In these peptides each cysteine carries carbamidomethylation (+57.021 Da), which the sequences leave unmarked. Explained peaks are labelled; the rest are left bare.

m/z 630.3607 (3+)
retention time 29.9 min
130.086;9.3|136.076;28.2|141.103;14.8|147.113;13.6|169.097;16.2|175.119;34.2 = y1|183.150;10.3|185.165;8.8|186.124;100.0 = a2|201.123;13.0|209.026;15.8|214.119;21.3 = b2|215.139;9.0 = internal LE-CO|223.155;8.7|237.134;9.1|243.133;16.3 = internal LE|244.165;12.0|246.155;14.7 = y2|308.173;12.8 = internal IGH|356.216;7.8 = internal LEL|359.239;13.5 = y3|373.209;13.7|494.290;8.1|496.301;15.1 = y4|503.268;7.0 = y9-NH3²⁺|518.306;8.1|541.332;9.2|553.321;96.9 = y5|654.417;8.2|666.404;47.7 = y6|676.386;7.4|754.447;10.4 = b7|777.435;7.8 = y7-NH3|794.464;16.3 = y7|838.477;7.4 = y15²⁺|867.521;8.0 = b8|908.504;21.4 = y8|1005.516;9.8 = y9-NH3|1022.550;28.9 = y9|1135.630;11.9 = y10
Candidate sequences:
1. NVGKLELLNNQIGHIAR, near certain, 99%
PTMs: none
Calculated mass: 1888.0643 Da
Backbone bonds with an ion: 11 of 16
Source protein: Leucine Rich repeat-containing domain protein (M513_03525, A0A085NP80)
Residues: 283-299
Organism: Trichuris suis
Observed mass: 1888.060 Da
Residues the ladder does not order: N1-V2, G3-L7

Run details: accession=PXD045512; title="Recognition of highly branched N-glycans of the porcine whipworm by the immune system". The sample is from Trichuris suis. The sample was digested using trypsin. MS used: Q Exactive.